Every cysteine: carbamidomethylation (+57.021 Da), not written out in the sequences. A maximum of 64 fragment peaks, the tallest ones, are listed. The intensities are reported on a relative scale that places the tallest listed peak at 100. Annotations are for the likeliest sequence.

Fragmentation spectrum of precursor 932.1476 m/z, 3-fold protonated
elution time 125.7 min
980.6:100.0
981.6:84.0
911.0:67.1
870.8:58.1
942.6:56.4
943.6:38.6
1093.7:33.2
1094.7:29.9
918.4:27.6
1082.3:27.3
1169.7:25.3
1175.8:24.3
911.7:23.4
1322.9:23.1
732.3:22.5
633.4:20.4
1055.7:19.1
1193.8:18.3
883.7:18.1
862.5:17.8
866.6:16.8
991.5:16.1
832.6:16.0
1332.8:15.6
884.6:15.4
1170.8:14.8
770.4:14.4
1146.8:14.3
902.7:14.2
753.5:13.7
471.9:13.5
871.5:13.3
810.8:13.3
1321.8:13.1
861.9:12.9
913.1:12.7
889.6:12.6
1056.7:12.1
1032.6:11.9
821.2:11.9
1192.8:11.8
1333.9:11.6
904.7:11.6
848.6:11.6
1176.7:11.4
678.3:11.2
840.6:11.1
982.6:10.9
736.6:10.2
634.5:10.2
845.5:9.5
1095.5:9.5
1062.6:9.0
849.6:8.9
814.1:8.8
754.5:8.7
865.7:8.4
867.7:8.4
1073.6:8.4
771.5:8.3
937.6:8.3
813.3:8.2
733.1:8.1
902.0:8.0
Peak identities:
- 633.4: y(6)
- 845.5: y(8) +LV
- 942.6: y(9) +P
- 471.9: y(9)(2+)
- 1055.7: y(10) +I
- 1169.7: y(11) +N
- 1332.8: y(12) +Y
- 902.7: y(17)(2+)
- 991.5: b(9)
- 1062.6: b(10) +A
- 1175.8: b(11) +I
- 870.8: b(16)(2+)
- 732.3: y(7) or b(14)(2+)
- 634.5: y(6) isotope
- 943.6: y(9) isotope
- 1056.7: y(10) isotope
- 1170.8: y(11) isotope
- 1176.7: b(11) isotope
- 1333.9: y(12) isotope
Best candidate: YSGARDELVAISEAYNIPLVETQAGK
Probability: 90%
Calculated mass: 2793.4185 Da
Explained intensity: 32%
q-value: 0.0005
Species: Bacillus subtilis

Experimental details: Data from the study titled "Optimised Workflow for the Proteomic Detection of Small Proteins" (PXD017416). The sample analysed here came from Bacillus subtilis subsp. subtilis str. 168. Sample details: strain: 168 trp+; material: cells; extract: Lys-C digest; method: LTQ Orbitrap Elite, CID. MS2 fragmentation method: CID. MS2 resolution: low (0.5 m/z tolerance).